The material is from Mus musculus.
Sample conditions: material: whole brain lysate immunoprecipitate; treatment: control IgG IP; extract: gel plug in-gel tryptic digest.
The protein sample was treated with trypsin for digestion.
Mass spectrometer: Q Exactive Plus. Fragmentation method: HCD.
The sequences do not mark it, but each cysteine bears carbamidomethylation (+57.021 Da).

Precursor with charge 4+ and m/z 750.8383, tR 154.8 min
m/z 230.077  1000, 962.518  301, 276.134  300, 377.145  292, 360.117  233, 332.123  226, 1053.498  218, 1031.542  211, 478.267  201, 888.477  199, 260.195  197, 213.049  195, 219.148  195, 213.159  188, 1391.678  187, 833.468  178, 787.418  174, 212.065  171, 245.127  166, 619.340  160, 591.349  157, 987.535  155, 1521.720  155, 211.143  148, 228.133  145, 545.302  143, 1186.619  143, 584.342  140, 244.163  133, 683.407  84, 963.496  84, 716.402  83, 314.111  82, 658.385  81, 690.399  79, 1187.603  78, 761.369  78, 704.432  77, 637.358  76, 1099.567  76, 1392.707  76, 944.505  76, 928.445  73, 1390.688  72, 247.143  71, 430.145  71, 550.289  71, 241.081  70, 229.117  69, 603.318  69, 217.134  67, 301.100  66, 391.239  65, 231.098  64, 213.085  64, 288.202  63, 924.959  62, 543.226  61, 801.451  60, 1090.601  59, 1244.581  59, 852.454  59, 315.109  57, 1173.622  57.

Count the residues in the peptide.
The peptide is 25 residues long.

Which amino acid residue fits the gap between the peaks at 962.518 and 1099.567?
Taking the difference yields 137.049, in agreement with histidine (H), residue mass 137.059.

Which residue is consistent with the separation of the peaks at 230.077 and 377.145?
The difference is 147.068, which corresponds to phenylalanine (F), residue mass 147.068.

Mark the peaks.
260.195 y2, 391.239 y3, 478.267 y4, 591.349 y5, 704.432 y6, 833.468 y7, 962.518 y8, 1099.567 y9, 550.289 y9++, 1186.619 y10, 1390.688 y12, 1521.720 y13, 761.369 y13++, 230.077 b2, 377.145 b3, 944.505 y8-H2O, 212.065 b2-H2O, 213.049 b2-NH3, 360.117 b3-NH3, 213.085 ET-H2O internal, 231.098 ET internal, 276.134 FQ internal

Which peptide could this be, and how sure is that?
DNFQETM[Oxidation]EAM[Oxidation]HIMGFSHEEILSMLK
ID confidence: 90%

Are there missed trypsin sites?
No site was missed.

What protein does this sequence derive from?
Myosin-10 (Myh10, Q61879), residues 324 to 348.

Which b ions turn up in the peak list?
b2 and b3.

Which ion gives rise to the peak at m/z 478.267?
m/z 478.267 is assigned as y4, that is, the last 4 residues (SMLK), charge 1+.